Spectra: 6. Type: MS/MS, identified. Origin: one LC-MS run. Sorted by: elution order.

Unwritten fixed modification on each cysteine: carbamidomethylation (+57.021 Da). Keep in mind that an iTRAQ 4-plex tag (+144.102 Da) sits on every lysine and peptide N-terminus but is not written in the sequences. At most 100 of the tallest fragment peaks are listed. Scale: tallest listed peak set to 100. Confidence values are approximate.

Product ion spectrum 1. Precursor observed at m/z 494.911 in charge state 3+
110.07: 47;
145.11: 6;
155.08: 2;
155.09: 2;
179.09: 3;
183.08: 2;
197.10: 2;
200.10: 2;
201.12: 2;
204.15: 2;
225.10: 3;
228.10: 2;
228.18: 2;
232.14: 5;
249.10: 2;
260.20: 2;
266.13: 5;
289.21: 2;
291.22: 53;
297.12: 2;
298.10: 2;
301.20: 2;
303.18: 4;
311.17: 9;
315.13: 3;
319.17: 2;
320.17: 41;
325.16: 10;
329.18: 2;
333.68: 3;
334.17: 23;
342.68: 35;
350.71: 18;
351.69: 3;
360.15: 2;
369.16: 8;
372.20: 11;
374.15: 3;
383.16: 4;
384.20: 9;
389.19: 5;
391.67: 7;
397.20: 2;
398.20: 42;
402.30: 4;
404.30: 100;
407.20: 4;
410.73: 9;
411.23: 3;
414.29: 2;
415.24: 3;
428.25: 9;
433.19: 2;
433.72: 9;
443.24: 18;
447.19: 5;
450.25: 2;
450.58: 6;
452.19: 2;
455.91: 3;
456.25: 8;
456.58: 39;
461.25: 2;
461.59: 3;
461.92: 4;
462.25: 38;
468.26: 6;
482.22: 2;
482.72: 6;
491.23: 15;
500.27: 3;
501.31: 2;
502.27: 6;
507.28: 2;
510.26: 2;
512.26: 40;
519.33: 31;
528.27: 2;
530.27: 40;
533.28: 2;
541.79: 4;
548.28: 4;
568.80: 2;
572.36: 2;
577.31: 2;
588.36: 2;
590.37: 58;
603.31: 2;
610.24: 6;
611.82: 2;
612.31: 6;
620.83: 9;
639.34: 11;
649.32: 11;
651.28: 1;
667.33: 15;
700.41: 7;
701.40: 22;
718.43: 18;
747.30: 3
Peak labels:
y1 +K	291.22
y2 +I	404.30
y3 +D	519.33
y4 +A	590.37
y5 +Q	718.43
y6++ +H	428.25
y8++ +AS	507.28
b1 +S	232.14
b2 +A	303.18
b6++	383.16
b7++ +Q	447.19
y3-H2O	501.31
y4-H2O	572.36
y5-H2O	700.41
y5-NH3	701.40
y5-H2O++	350.71
y9-H3PO4++	541.79
y10-H3PO4++	577.31
b3-H3PO4	372.20
b4-H3PO4	443.24
b5-H3PO4	530.27
b5-H2O	610.24
b6-H3PO4	667.33
b6-H2O	747.30
b6-H3PO4++	334.17
b6-H2O++	374.15
b7-H3PO4++	398.20
b8-H3PO4++	433.72
b9-H3PO4++	491.23
a1	204.15
precursor-H3PO4+++	462.25
internal SH-CO	197.10
internal QA	200.10
internal SH	225.10
internal HQ	266.13
internal QAD	315.13
internal HQAD	452.19
imm H	110.07
tag ion	145.11
Candidate peptides: {"SAS[+79.9663]ASHQADIK": "highly likely", "SASAS[+79.9663]HQADIK": "less likely"}
These differ only in where the modification sits.
Protein match: Delta(14)-sterol reductase LBR (LBR, Q14739)

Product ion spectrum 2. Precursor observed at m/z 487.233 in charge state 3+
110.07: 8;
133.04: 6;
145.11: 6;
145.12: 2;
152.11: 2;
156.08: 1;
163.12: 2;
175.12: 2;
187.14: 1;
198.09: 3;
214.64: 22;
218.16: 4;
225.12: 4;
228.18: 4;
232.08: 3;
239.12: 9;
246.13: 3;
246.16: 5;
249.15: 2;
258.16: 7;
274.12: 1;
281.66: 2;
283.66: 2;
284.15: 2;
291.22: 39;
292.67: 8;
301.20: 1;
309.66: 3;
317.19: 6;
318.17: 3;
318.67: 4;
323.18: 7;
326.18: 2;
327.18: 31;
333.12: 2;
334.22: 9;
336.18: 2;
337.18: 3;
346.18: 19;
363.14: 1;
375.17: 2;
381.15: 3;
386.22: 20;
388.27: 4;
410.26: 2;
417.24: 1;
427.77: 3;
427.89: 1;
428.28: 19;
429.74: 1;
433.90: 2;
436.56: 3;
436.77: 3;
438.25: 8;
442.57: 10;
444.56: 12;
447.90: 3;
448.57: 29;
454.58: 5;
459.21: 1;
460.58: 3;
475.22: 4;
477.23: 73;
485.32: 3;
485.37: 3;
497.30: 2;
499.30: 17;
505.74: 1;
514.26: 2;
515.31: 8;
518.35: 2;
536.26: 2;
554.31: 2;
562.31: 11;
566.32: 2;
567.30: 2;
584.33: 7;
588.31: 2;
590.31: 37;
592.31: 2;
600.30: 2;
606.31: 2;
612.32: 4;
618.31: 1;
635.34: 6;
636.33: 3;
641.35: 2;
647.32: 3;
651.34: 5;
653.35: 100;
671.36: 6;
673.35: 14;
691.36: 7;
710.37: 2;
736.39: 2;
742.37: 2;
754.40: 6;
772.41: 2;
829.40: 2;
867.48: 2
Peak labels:
y1 +K	291.22
y2 +H	428.28
y2++	214.64
y3 +S	515.31
y3++	258.16
b1 +T	246.16
b2 +A	317.19
b3 +C	477.23
b4 +L	590.31
b5 +T	691.36
y2-H2O	410.26
y3-H2O	497.30
y3-H2O++	249.15
y4-H3PO4	584.33
y4-H3PO4++	292.67
y5-H3PO4	671.36
y5-H3PO4++	336.18
y6-H3PO4	772.41
b3-H2O	459.21
b5-H2O	673.35
b9-H3PO4++	536.26
a1	218.16
a4	562.31
precursor-H3PO4+++	454.58
internal CLT	375.17
imm H	110.07
imm C(cam)	133.04
tag ion	145.11
Candidate peptides: {"TACLTSS[+79.9663]SHK": "highly likely", "TACLTSSS[+79.9663]HK": "less likely"}
These differ only in where the modification sits.
Protein match: UPF0688 protein C1orf174 (C1orf174, Q8IYL3)

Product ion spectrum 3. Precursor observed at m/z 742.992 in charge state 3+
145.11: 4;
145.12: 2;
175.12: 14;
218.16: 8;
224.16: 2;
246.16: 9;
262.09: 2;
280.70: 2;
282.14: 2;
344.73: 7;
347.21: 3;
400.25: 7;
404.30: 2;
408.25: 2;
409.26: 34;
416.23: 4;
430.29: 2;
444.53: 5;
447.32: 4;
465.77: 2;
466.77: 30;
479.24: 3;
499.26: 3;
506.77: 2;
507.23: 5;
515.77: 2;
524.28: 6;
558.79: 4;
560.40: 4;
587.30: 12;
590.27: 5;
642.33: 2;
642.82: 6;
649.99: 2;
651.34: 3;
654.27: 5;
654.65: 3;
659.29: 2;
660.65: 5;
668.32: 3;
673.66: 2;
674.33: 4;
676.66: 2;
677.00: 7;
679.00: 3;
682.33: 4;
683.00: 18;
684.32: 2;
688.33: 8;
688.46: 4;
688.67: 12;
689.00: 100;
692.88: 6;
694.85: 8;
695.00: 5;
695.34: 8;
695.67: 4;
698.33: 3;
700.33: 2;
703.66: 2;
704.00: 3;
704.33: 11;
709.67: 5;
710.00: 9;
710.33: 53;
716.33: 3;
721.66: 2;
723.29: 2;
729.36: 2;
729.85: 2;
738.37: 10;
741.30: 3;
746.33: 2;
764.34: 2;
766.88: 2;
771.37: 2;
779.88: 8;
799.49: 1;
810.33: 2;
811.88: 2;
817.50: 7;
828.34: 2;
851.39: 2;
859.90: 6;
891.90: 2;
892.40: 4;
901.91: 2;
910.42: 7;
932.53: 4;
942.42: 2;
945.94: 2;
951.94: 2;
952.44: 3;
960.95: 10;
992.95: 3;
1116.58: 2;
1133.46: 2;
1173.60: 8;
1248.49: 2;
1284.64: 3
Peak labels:
y1 +R	175.12
y2 +K	447.32
y2++	224.16
y3 +I	560.40
y3++	280.70
y4 +Q	688.46
y4++	344.73
y5 +E	817.50
y5++	409.26
y6 +D	932.53
y6++	466.77
y7++ +D	524.28
y10++ +QGS[+79.9663]	700.33
b1 +T	246.16
b2 +T	347.21
b3 +C	507.23
b4 +M[+15.9949]	654.27
b5 +S	741.30
b6 +S	828.34
y2-NH3	430.29
y5-H2O	799.49
y5-H2O++	400.25
y7-NH3++	515.77
y8-H3PO4	1116.58
y8-H3PO4++	558.79
y9-H3PO4	1173.60
y9-H3PO4++	587.30
y10-H3PO4++	651.34
y11-H3PO4++	694.85
y12-H3PO4++	738.37
y13-H3PO4++	811.88
y14-H3PO4++	891.90
y15-H3PO4++	942.42
b4-CH4SO	590.27
b5-H2O	723.29
b6-CH4SO	764.34
b6-H2O	810.33
b7-CH4SO	892.40
a1	218.16
a3	479.24
precursor-H3PO4+++	710.33
precursor-CH4SO+++	721.66
internal TC	262.09
tag ion	145.11
y11-H3PO4++ iso1	695.34
Candidate peptides: {"TTCM[+15.9949]SSQGS[+79.9663]DDEQIKR": "almost certain"}
Protein match: Septin-10 (SEPTIN10, Q9P0V9)

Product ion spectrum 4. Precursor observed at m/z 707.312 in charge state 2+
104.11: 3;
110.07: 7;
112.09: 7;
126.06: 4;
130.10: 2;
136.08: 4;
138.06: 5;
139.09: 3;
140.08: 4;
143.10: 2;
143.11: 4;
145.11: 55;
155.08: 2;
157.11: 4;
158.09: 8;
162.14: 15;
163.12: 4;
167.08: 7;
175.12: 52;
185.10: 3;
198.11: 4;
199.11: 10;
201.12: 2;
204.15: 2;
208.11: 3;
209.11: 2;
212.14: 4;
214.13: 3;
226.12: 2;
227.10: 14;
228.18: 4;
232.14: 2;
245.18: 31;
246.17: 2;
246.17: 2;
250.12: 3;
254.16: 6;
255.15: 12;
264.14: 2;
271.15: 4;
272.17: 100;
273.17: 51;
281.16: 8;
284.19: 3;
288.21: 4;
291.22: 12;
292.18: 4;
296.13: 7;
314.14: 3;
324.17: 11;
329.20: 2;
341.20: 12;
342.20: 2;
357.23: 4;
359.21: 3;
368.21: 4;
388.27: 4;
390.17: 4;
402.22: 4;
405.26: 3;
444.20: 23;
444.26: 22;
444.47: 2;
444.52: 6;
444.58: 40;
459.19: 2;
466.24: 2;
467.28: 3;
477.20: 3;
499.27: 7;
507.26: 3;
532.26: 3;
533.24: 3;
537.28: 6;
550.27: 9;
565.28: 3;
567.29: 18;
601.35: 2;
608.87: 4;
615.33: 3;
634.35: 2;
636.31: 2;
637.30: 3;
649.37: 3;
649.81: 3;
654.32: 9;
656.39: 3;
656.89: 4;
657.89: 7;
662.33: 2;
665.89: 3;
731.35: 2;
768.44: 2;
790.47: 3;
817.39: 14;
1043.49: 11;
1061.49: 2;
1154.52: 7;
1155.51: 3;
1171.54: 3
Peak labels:
y1 +R	175.12
y2 +P	272.17
b1 +Q	273.17
b3 +PE	499.27
b4 +Y	662.33
y1-H2O	157.11
y1-NH3	158.09
y2-H2O	254.16
y2-NH3	255.15
y3-H3PO4	341.20
y5-H3PO4	567.29
y6-H3PO4	654.32
y7-H3PO4	817.39
y9-H3PO4	1043.49
b5-H2O	731.35
a1	245.18
internal SP-H2O	167.08
internal SP	185.10
internal PE-CO	199.11
internal PE	227.10
internal SPE-H2O	296.13
internal SPE	314.14
internal PEY	390.17
internal PEYS	477.20
imm R-NH3	112.09
imm Y	136.08
tag ion	145.11
a1 iso1	246.17
y3-H3PO4 iso1	342.20
Candidate peptides: {"QPEYSPES[+79.9663]PR": "highly likely", "QPEYS[+79.9663]PESPR": "less likely"}
These differ only in where the modification sits.
Protein match: Coiled-coil domain-containing protein 86 (CCDC86, Q9H6F5)

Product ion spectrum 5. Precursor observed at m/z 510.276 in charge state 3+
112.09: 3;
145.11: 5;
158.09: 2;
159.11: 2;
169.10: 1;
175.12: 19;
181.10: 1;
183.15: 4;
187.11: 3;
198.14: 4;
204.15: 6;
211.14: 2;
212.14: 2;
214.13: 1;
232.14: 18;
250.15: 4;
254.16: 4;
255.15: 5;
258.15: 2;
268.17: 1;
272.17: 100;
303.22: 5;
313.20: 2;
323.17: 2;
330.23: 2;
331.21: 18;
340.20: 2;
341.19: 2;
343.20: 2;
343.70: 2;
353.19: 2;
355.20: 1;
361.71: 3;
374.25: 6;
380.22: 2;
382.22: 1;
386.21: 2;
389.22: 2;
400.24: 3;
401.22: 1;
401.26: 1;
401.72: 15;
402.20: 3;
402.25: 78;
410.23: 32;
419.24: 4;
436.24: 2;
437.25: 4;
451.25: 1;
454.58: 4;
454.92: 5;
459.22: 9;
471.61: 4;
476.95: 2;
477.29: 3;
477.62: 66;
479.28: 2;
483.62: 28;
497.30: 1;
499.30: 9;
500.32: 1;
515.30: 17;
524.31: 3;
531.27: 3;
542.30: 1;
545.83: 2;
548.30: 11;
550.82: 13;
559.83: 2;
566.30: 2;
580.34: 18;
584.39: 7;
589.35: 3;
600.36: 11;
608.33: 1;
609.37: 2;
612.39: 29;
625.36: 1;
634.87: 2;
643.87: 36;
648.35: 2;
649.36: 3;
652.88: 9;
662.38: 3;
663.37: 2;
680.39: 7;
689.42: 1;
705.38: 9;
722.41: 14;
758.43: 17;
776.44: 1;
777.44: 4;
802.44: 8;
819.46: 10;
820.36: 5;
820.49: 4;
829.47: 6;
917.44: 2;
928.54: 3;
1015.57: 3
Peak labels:
y1 +R	175.12
y2 +P	272.17
y7	917.44
y7++	459.22
b1 +S	232.14
b2 +V	331.21
b3 +A	402.25
b4 +P	499.30
b5 +L	612.39
b9++	545.83
y1-NH3	158.09
y2-H2O	254.16
y2-NH3	255.15
y3-H3PO4	341.19
y4-H3PO4	497.30
y5-H3PO4	625.36
y6-H3PO4	722.41
y6-H3PO4++	361.71
y7-H3PO4	819.46
y7-H3PO4++	410.23
y9-H3PO4++	515.30
y10-H3PO4++	550.82
y11-H3PO4++	600.36
b2-H2O	313.20
b10-H3PO4++	580.34
a1	204.15
a2	303.22
a3	374.25
a5	584.39
precursor-H3PO4+++	477.62
internal AP	169.10
internal PL-CO	183.15
internal PL	211.14
internal VAP	268.17
internal PPQ	323.17
internal PQR	382.22
internal PLPPQR	689.42
imm R-NH3	112.09
tag ion	145.11
Candidate peptides: {"SVAPLPPQRS[+79.9663]PR": "almost certain"}
Protein match: Rhotekin (RTKN, Q9BST9)

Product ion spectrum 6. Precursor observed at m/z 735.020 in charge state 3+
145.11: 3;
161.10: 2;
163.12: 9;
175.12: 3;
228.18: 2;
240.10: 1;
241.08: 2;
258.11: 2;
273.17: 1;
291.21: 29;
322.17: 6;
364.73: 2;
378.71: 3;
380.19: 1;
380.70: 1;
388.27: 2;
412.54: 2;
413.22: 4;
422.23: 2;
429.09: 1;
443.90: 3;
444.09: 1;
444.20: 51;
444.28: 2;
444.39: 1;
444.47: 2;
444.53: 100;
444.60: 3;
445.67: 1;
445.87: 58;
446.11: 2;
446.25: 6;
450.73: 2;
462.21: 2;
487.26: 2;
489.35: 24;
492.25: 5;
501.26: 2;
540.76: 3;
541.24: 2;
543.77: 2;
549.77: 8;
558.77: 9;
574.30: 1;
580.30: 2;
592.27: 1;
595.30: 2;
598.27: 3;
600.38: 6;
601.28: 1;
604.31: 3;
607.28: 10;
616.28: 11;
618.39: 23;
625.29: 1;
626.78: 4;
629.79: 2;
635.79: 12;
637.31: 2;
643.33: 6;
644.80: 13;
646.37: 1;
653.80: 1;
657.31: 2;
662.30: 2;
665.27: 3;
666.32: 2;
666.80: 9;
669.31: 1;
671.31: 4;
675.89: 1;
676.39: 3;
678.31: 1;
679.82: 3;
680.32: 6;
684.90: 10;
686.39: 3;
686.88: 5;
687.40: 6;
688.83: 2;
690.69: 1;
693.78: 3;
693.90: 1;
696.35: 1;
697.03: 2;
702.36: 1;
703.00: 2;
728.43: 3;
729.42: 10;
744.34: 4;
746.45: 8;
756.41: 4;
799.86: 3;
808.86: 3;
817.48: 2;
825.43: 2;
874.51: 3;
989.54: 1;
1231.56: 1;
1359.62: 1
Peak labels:
y1 +K	291.21
y3 +VV	489.35
y4 +E	618.39
y5 +Q	746.45
y6 +A	817.48
y7 +G	874.51
y8 +D	989.54
b3 +ERG	487.26
b4 +S	574.30
b11++	665.27
b12++ +G	693.78
y4-H2O	600.38
y5-H2O	728.43
y5-NH3	729.42
y5-H2O++	364.73
y9-H2O++	543.77
y12-H2O++	666.32
b2-NH3	413.22
b5-H3PO4	643.33
b5-H3PO4++	322.17
b6-H3PO4	756.41
b6-H3PO4++	378.71
b7-H3PO4++	422.23
b7-H2O++	462.21
b8-H3PO4++	450.73
b9-H3PO4++	501.26
b9-H2O++	541.24
b10-H3PO4++	558.77
b11-H3PO4	1231.56
b11-H3PO4++	616.28
b12-H3PO4++	644.80
b13-H3PO4	1359.62
b13-H3PO4++	680.32
b14-H3PO4++	744.34
b15-H3PO4++	808.86
precursor-H3PO4+++	702.36
tag ion	145.11
Candidate peptides: {"ERGSS[+79.9663]LSGTDDGAQEVVK": "highly likely", "ERGS[+79.9663]SLSGTDDGAQEVVK": "less likely"}
These differ only in where the modification sits.
Protein match: Brefeldin A-inhibited guanine nucleotide-exchange protein 2 (ARFGEF2, Q9Y6D5)

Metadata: Source organism: Homo sapiens. Sample conditions: strain: HCT116; material: cells; extract: IMAC phosphopeptide enrichment; itraq mix: metastatic clone (116, 117) and non-metastatic parent clone (114, 115). Proteins were subjected to digestion with trypsin. Acquisition instrument: LTQ Orbitrap Velos.